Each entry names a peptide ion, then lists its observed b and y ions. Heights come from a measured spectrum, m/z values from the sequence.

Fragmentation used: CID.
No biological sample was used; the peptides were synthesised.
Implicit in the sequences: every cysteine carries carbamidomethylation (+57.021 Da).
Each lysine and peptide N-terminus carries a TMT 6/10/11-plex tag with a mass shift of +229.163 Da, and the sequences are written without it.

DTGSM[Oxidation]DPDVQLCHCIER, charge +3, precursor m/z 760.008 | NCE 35
<peaks>
- 345.197,5 = b1
- 357.671,5 = y5²⁺
- 417.246,11 = y3
- 494.229,7 = y7²⁺
- 503.266,2 = b3
- 558.258,5 = y8²⁺
- 577.276,16 = y4
- 590.298,5 = b4
- 607.792,36 = y9²⁺
- 713.832,100 = y11²⁺
- 714.335,61 = y5
- 737.334,11 = b5
- 851.374,9 = b13²⁺
- 852.361,77 = b6
- 874.366,25 = y6
- 931.389,2 = b14²⁺
- 967.414,5 = y16²⁺
- 987.450,39 = y7
- 1052.453,11 = b16²⁺
- 1064.440,27 = b8
- 1115.508,16 = y8
- 1163.509,7 = b9
- 1291.567,2 = b10
</peaks>

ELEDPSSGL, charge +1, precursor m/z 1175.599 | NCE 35
<peaks>
- 359.213,4 = b1
- 460.240,1 = y5
- 472.297,4 = b2
- 601.339,12 = b3
- 716.366,100 = b4
- 813.419,1 = b5
- 900.451,3 = b6
- 987.483,4 = b7
- 1044.505,6 = b8
</peaks>

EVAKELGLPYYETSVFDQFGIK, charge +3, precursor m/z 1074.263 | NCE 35
<peaks>
- 359.213,5 = b1
- 376.276,31 = y1
- 443.792,3 = b4²⁺
- 458.281,3 = b2
- 489.360,10 = y2
- 508.313,16 = b5²⁺
- 529.318,3 = b3
- 542.305,1 = y7²⁺
- 546.381,44 = y3
- 564.855,17 = b6²⁺
- 593.366,45 = b7²⁺
- 649.908,98 = b8²⁺
- 693.450,42 = y4
- 698.434,8 = b9²⁺
- 779.966,36 = b10²⁺
- 821.508,48 = y5
- 831.932,2 = y12²⁺
- 861.498,31 = b11²⁺
- 886.576,6 = b4
- 926.019,74 = b12²⁺
- 936.535,42 = y6
- 961.991,15 = y14²⁺
- 976.543,30 = b13²⁺
- 1015.619,9 = b5
- 1018.533,5 = y15²⁺
- 1020.059,56 = b14²⁺
- 1047.043,11 = y16²⁺
- 1083.604,86 = y7
- 1103.585,3 = y17²⁺
- 1128.703,15 = b6
- 1143.127,43 = b16²⁺
- 1182.672,28 = y8
- 1185.724,15 = b7
- 1200.641,100 = b17²⁺
- 1264.670,58 = b18²⁺
- 1269.704,30 = y9
- 1298.808,100 = b8
- 1338.204,67 = b19²⁺
- 1346.736,5 = y19²⁺
- 1366.715,42 = b20²⁺
- 1370.752,32 = y10
- 1382.254,5 = y20²⁺
- 1423.257,75 = b21²⁺
- 1431.788,13 = y21²⁺
- 1499.794,18 = y11
- 1558.925,8 = b10
- 1662.858,11 = y12
- 1721.988,4 = b11
- 1825.921,2 = y13
- 1851.030,6 = b12
- 1922.974,31 = y14
- 1952.078,2 = b13
</peaks>

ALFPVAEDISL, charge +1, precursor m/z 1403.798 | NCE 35
<peaks>
- 414.291,8 = b2
- 561.360,39 = b3
- 658.413,4 = b4
- 757.481,21 = b5
- 828.518,16 = b6
- 843.446,9 = y8
- 957.561,22 = b7
- 990.514,5 = y9
- 1072.588,100 = b8
- 1185.672,67 = b9
- 1272.704,32 = b10
</peaks>

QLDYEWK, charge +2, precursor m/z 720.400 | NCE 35
<peaks>
- 358.229,24 = b1
- 376.276,32 = y1
- 427.734,1 = y4²⁺
- 471.313,12 = b2
- 485.248,1 = y5²⁺
- 562.355,44 = y2
- 586.340,100 = b3
- 691.398,23 = y3
- 749.403,6 = b4
- 854.461,93 = y4
- 878.446,38 = b5
- 969.488,21 = y5
- 1064.525,18 = b6
- 1082.572,32 = y6
</peaks>

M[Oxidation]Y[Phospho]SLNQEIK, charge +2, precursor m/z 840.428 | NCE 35
<peaks>
- 376.276,100 = y1
- 377.206,22 = b1
- 489.360,77 = y2
- 618.402,34 = y3
- 620.235,8 = b2
- 707.267,5 = b3
- 746.461,29 = y4
- 820.351,13 = b4
- 860.504,33 = y5
- 934.394,22 = b5
- 973.588,17 = y6
- 1060.620,21 = y7
- 1062.453,18 = b6
- 1191.495,39 = b7
- 1303.650,24 = y8
- 1304.579,72 = b8
</peaks>

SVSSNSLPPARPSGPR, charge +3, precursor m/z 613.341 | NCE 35
<peaks>
- 175.119,2 = y1
- 272.172,4 = y2
- 317.202,14 = b1
- 329.193,7 = y3
- 335.193,4 = y6²⁺
- 370.712,2 = y7²⁺
- 416.225,21 = y4
- 419.238,5 = y8²⁺
- 467.764,95 = y9²⁺
- 503.303,21 = b3
- 513.278,42 = y5
- 524.307,12 = y10²⁺
- 567.823,12 = y11²⁺
- 590.335,25 = b4
- 624.844,4 = y12²⁺
- 663.372,28 = b11²⁺
- 668.360,9 = y13²⁺
- 669.379,19 = y6
- 704.378,30 = b5
- 711.876,46 = y14²⁺
- 740.416,4 = y7
- 755.415,5 = b13²⁺
- 761.410,42 = y15²⁺
- 783.925,9 = b14²⁺
- 791.410,100 = b6
- 832.452,47 = b15²⁺
- 837.469,12 = y8
- 904.494,60 = b7
- 934.522,28 = y9
</peaks>

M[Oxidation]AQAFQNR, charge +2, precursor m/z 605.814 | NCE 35
<peaks>
- 175.119,9 = y1
- 289.162,9 = y2
- 377.206,32 = b1
- 382.196,7 = y6²⁺
- 417.220,12 = y3
- 448.243,17 = b2
- 564.289,13 = y4
- 635.326,33 = y5
- 647.338,42 = b4
- 763.385,38 = y6
- 794.407,41 = b5
- 834.422,100 = y7
- 922.465,26 = b6
- 1036.508,28 = b7
</peaks>

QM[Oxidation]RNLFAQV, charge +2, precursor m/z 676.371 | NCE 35
<peaks>
- 518.284,33 = b6²⁺
- 553.803,33 = b7²⁺
- 617.832,100 = b8²⁺
- 661.365,67 = b3
</peaks>